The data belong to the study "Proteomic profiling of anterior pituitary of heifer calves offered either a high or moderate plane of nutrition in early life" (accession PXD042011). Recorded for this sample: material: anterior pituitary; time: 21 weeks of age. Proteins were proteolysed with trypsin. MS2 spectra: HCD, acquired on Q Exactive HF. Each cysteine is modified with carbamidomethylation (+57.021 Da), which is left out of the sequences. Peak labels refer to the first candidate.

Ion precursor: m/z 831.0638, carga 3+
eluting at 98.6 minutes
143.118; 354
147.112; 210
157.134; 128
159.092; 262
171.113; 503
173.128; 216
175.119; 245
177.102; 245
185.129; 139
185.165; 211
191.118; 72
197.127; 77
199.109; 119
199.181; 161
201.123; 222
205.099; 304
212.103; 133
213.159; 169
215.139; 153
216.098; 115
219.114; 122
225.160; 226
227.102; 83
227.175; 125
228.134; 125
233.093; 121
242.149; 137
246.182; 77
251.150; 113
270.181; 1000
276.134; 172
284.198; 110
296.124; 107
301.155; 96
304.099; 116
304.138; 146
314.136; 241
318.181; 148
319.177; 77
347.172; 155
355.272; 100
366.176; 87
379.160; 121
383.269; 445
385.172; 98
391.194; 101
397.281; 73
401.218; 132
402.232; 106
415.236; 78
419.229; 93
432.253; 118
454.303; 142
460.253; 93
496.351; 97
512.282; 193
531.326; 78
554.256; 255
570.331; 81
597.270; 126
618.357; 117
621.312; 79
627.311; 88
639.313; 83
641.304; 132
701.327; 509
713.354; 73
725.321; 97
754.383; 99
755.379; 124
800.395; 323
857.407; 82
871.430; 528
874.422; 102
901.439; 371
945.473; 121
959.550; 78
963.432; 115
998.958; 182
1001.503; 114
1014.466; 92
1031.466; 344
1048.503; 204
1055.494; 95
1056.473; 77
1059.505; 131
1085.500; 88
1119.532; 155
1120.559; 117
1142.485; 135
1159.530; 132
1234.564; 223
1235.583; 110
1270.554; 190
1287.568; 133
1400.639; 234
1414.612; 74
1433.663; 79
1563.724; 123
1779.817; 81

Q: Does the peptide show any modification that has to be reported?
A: No, none to report.

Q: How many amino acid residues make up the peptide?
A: 23 residues long.

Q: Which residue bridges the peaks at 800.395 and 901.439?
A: Subtraction gives 101.044, which matches the residue mass of threonine (T) (101.048).

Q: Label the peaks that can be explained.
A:
175.119	y1+ +R
391.194	y3+ +SE
554.256	y4+ +Y
701.327	y5+ +F
800.395	y6+ +V
901.439	y7+ +T
1048.503	y8+ +F
1119.532	y9+ +A
1234.564	y10+ +D
276.134	b3+ +AGF
347.172	b4+ +A
460.253	b5+ +L
874.422	b9+
945.473	b10+ +A
1059.505	b11+ +N
1031.466	y8-NH3+
857.407	y15-NH3++
319.177	a4+
242.149	internal-GLA
296.124	internal-PTD-H2O
314.136	internal-PTD
385.172	internal-PTDA
419.229	internal-AFTV

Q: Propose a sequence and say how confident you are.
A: AGFALDEGLANPTDAFTVFYSER
Probability correct: 0.99
Likely co-fragmented peptide: GLVLIAFSQYLQQCPFDEHVK (3+, m/z 831.43): y1+ 147.112, b2+ 171.113, y2+ 246.182, b3+ 270.181, b5+ 496.351, y4+ 512.282, y5+ 627.311, y7+ 871.430, y10+ 1287.568, y12+ 1563.724